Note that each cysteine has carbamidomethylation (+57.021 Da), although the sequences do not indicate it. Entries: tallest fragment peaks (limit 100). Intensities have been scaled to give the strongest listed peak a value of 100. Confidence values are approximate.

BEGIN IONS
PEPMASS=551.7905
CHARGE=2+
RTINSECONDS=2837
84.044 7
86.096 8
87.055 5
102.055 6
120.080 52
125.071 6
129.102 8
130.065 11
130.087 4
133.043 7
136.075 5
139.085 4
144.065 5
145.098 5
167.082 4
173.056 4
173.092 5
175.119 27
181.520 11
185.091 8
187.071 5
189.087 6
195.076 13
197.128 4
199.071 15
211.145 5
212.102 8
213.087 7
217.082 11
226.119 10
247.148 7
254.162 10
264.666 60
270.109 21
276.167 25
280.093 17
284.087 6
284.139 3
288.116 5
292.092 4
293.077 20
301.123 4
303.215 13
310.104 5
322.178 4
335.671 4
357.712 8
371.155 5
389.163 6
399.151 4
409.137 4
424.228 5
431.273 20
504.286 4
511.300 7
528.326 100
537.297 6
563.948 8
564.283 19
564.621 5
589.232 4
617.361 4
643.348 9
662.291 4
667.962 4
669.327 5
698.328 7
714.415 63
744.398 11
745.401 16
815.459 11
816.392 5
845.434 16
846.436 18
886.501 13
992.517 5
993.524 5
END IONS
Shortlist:
1) DTATPLLDTR | secure, 99%
Chemical formula: C46H79N13O18; Precursor mass error: -0.1 ppm; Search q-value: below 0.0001; Taxon: Toxoplasma gondii; Precursor neutral mass: 1101.566 Da; Residues whose order the peaks leave open: D1-T2, L6-D8
Identified fragments: imm L/I (86.096) | y1 (175.119) | a2 (189.087) | b2-H2O (199.071) | b2 (217.082) | b3-H2O (270.109) | y2 (276.167) | b3 (288.116) | y6^2+ (357.712) | b4-H2O (371.155) | b4 (389.163) | y5 (617.361) | y6 (714.415) | y7 (815.459) | y8 (886.501)

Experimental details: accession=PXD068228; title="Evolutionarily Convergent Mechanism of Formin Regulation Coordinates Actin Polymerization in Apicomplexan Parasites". Sample source (organism): Toxoplasma gondii ME49. Cleaved with trypsin. Which instrument? Orbitrap Eclipse.